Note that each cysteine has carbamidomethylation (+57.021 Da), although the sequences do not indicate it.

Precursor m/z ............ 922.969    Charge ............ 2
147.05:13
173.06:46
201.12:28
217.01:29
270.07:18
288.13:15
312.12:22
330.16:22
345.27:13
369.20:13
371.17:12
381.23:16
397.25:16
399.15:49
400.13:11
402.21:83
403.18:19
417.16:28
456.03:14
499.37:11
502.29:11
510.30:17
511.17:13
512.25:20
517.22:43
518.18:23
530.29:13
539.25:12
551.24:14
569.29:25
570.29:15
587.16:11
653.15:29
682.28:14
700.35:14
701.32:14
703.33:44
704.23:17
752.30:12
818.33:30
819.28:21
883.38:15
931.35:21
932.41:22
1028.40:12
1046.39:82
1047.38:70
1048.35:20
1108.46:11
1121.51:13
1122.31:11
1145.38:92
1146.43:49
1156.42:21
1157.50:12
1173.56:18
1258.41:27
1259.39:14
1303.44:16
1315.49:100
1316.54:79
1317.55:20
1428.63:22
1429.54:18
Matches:
- SLSELGLVDIDWN(deam)GPTK, probability 98%
PTMs: deamidation on N13
Intensity explained: 63%
Cleavages seen: 14 of 16
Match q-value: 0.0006
Source protein: Copper amine oxidase-like N-terminal domain-containing protein (HMPREF0389_01489, D6GTQ0)
Taxon: Filifactor alocis
Residues the ladder does not order: S1-L2, P15-T16
Marked peaks:
  147.05 y1
  173.06 a2
  201.12 b2
  270.07 b3-H2O
  288.13 b3
  345.27 y3
  399.15 b4-H2O
  400.13 b4-H2O 13C
  402.21 y4
  403.18 y4 13C
  417.16 b4
  502.29 a5
  512.25 b5-H2O
  517.22 y5
  530.29 b5
  569.29 b6-H2O
  587.16 b6
  682.28 b7-H2O
  700.35 b7
  703.33 y6
  704.23 y6 13C
  818.33 y7
  931.35 y8
  1028.40 y9-H2O
  1046.39 y9
  1145.38 y10
  1146.43 y10 13C
  1315.49 y12
  1316.54 y12 13C
  1428.63 y13
  1429.54 y13 13C

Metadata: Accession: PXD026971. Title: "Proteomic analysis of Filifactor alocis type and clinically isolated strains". Sampled organism(s): Filifactor alocis. Sample conditions: material: cells; medium: fastidious anaerobe agar; time: 3 days; extract: tryptic digest (PreOmics iST). Proteins were digested with trypsin. Instrument: Orbitrap Fusion; fragmentation: HCD. Low-resolution MS/MS; allow 0.5 m/z on fragment masses.